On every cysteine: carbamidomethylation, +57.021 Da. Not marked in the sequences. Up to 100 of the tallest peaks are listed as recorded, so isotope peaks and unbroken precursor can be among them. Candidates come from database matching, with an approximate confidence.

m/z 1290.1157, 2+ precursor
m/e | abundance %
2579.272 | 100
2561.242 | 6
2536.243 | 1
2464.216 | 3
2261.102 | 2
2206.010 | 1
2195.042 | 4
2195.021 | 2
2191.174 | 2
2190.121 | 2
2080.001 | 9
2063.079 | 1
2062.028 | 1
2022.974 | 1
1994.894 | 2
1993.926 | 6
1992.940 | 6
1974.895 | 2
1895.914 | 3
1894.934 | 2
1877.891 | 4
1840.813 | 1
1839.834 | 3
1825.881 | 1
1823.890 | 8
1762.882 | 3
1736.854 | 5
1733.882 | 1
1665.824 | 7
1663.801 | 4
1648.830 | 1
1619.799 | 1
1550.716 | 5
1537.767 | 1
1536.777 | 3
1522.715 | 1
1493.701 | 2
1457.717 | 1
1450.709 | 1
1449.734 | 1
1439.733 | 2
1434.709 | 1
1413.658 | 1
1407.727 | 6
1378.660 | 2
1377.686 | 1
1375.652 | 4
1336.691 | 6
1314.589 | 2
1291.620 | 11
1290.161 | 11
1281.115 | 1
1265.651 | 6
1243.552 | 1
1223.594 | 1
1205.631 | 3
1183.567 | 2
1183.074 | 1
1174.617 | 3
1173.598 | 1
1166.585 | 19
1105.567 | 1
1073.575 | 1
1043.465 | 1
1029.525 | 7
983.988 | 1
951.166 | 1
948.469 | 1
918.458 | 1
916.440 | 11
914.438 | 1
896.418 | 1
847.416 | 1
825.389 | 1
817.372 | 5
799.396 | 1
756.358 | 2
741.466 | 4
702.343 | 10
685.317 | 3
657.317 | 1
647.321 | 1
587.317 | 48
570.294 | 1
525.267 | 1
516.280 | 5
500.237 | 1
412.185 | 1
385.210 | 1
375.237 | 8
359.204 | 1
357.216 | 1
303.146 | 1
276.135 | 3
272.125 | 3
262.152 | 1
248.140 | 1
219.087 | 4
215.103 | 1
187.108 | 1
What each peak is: [(262.152, "y2"), (375.237, "y3"), (587.317, "y5"), (702.343, "y6"), (817.372, "y7"), (916.440, "y8"), (1029.525, "y9"), (1166.585, "y10"), (1265.651, "y11"), (1336.691, "y12"), (1407.727, "y13"), (1536.777, "y14"), (1665.824, "y15"), (1736.854, "y16"), (1823.890, "y17"), (1894.934, "y18"), (2022.974, "y20"), (2080.001, "y21"), (2195.021, "y22"), (1183.074, "y24^2"), (2464.216, "y25"), (215.103, "b2"), (272.125, "b3"), (385.210, "b4"), (500.237, "b5"), (685.317, "b8"), (756.358, "b9"), (1043.465, "b12"), (1243.552, "b14"), (1314.589, "b15"), (1413.658, "b16"), (1550.716, "b17"), (1663.801, "b18"), (1762.882, "b19"), (1877.891, "b20"), (1992.940, "b21"), (570.294, "y5-NH3"), (1223.594, "y25-H2O^2"), (896.418, "b11-H2O"), (1974.895, "b21-H2O"), (187.108, "a2"), (357.216, "a4"), (1522.715, "a17"), (1281.115, "precursor-H2O^2"), (1183.567, "y24^2 iso1")]
Peptide: DVGIDGGAASAEEAAVHIVDDPDLSR (confidence 0.99)
PTMs: none | Formula: C107H171N31O43 | Theoretical neutral mass: 2578.2147 Da | Precursor mass error: +0.8 ppm | Bonds covered: 22 of 25 | From protein: DUF5709 domain-containing protein (SRIMR7_36685, A0ABY3ZE97) | Organism: Streptomyces rimosus | Residues whose order the peaks leave open: G7-A8, P22-D23, S25-R26

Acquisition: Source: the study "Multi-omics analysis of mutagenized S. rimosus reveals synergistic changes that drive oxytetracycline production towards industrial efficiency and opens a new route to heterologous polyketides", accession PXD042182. Species of origin: Streptomyces rimosus subsp. rimosus. Sample details: material: cells. Proteins were digested with trypsin. Measured on Q Exactive HF. Fragment m/z values are singly charged equivalents where a charge could be assigned, and as recorded otherwise.